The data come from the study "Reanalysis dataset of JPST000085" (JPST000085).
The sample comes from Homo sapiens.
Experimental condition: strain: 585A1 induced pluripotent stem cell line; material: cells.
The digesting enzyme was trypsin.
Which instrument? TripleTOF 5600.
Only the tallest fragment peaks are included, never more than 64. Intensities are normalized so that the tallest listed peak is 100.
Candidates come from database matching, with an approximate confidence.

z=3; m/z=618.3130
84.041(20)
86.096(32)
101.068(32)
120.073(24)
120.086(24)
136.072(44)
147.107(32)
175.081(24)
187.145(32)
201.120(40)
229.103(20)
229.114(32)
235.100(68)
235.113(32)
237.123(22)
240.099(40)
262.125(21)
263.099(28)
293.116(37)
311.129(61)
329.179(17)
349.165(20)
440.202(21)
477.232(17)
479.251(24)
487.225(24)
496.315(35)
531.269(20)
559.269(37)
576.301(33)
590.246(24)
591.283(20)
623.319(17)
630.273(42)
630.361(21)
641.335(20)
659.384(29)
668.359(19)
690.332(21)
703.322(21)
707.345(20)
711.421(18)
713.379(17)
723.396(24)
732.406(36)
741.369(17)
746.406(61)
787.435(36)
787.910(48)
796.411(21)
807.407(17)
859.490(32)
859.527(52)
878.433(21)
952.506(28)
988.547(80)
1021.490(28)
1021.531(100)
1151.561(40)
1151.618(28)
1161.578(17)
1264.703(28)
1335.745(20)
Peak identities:
  1151.618 y10
  576.301 y10^2+
  1264.703 y11 +L
  1335.745 y12 +A
  668.359 y12^2+
  796.411 b14^2+
  659.384 y6-H2O
  787.910 b14-NH3^2+
  86.096 imm. L/I
Interpretation: MEKEALMTELSTVKDK (highly likely, 90%)
Molecular formula: C78H137N19O28S2
Mass error: -8.1 ppm
Share of listed intensity explained: 13%
Backbone bonds with an ion: 4 of 15
Organism: Homo sapiens
Precursor neutral mass: 1851.917 Da
Residues the ladder does not order: M1-E4, M7-K14, D15-K16